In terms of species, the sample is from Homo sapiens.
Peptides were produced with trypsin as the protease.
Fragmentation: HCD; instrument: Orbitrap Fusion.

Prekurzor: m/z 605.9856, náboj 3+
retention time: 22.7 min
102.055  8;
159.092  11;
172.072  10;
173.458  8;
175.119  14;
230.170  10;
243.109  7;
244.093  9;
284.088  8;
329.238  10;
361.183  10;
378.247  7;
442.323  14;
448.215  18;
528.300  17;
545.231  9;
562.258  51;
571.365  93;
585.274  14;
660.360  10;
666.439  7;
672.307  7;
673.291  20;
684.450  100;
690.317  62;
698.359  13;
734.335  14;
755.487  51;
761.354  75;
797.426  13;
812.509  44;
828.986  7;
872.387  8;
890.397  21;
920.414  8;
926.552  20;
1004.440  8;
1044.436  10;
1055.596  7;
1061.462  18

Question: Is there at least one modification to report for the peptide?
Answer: Affirmative: a TMT 6/10/11-plex tag on the N-terminus.

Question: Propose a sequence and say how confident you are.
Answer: [TMT6plex]-VLELAGNEAQNSGER
Assignment confidence: very high, 99%

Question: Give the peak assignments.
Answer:
175.12 → y1 +R
361.18 → y3 +GE
448.22 → y4 +S
562.26 → y5 +N
690.32 → y6 +Q
761.35 → y7 +A
890.40 → y8 +E
1004.44 → y9 +N
1061.46 → y10 +G
329.24 → b1 +[TMT6plex]-V
442.32 → b2 +L
571.37 → b3 +E
684.45 → b4 +L
755.49 → b5 +A
812.51 → b6 +G
926.55 → b7 +N
1055.60 → b8 +E
545.23 → y5-NH3
672.31 → y6-H2O
673.29 → y6-NH3
872.39 → y8-H2O
1044.44 → y10-NH3
666.44 → b4-H2O
172.07 → internal-GN
243.11 → internal-QN
244.09 → internal-NE
102.06 → E immonium
230.17 → tag ion

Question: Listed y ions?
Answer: y1, y3, y4, y5, y6, y7, y8, y9 and y10.

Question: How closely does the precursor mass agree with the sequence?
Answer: Theoretical m/z = 605.9848, thus error = +1.3 ppm.

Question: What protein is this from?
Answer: Histone H2A-Bbd type 2/3 (H2AB2, P0C5Z0), residues 67 to 81.

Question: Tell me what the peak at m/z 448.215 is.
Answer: Peak at m/z 448.215, assigned y4: the last 4 residues (SGER), charge 1+.